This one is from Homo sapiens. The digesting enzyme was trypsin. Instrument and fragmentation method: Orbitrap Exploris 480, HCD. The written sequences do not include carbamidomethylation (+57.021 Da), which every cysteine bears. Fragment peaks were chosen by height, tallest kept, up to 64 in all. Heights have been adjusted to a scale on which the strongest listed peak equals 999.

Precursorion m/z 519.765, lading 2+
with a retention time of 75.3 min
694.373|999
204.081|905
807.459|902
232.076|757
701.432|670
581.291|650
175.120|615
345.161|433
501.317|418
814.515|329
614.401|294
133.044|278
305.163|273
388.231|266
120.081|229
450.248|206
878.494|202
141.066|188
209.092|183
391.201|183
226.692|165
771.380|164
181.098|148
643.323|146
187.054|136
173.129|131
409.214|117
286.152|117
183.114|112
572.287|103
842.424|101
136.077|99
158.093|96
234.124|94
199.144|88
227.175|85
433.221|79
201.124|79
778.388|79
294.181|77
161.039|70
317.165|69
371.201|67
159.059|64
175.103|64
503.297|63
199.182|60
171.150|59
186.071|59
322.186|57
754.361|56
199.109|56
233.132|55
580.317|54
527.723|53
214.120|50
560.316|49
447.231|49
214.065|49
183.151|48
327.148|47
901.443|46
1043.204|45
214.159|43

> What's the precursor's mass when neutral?
1037.515 Da, the result of (m/z minus 1.00728) times 2.

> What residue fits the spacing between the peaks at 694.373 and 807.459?
The observed gap, 113.086, agrees with the residue mass of leucine or isoleucine (L/I), 113.084.

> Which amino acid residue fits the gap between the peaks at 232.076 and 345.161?
The interval measures 113.085 and matches leucine or isoleucine (L/I), residue mass 113.084.

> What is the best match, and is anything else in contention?
CAILMFQR (very strong)

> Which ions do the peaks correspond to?
120.081 → immonium F
133.044 → a1
158.093 → y1-NH3
175.120 → y1
199.182 → int IL-CO
204.081 → a2
214.065 → b2-H2O
227.175 → int IL
232.076 → b2
286.152 → y2-NH3
317.165 → a3
327.148 → b3-H2O
345.161 → b3
433.221 → y3-NH3
450.248 → y3
581.291 → y4
694.373 → y5
807.459 → y6
878.494 → y7
Apparently also in the isolation window: VSTTLNVAQAYYAR/3 at m/z 519.61, with y4 572.287, y5 643.323, y6 771.380, y7 842.424